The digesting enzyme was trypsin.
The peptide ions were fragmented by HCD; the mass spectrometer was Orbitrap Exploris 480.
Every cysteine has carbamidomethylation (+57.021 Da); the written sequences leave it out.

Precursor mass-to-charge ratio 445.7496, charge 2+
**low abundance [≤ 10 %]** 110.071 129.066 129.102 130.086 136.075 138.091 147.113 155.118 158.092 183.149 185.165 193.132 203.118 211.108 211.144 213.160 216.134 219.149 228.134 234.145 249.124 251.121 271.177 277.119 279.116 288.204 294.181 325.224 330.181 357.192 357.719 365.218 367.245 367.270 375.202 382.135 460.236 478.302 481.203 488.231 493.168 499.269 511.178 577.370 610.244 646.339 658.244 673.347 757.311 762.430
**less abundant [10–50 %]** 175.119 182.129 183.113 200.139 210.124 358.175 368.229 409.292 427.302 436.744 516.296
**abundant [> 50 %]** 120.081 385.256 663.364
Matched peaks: y5 at 663.364, y3 at 385.256, Imm-F at 120.081, y4 at 516.296, a2 at 200.139, y1 at 175.119, y3-17 at 368.229, prec-18^2 at 436.744, b2-18 at 210.124, b3-17 at 358.175, internal FM-28 at 251.121, y6 at 762.430, b2 at 228.134, b3-18 at 357.192, internal PI-28 at 183.149, internal PI at 211.144, b4-18 at 488.231, b2-17 at 211.108, y2 at 288.204, y4-17 at 499.269, internal FM at 279.116, y3-18 at 367.245, y2-17 at 271.177, b3 at 375.202, y1-17 at 158.092, y5-17 at 646.339
Putative IDs:
  QVFMPIR, 99%
PTMs: none; Calculated monoisotopic mass: 889.4844 Da; Precursor error: +0.3 ppm; Matched intensity: 67%; Backbone bonds with an ion: 6 of 6; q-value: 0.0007; Precursor neutral mass: 889.485 Da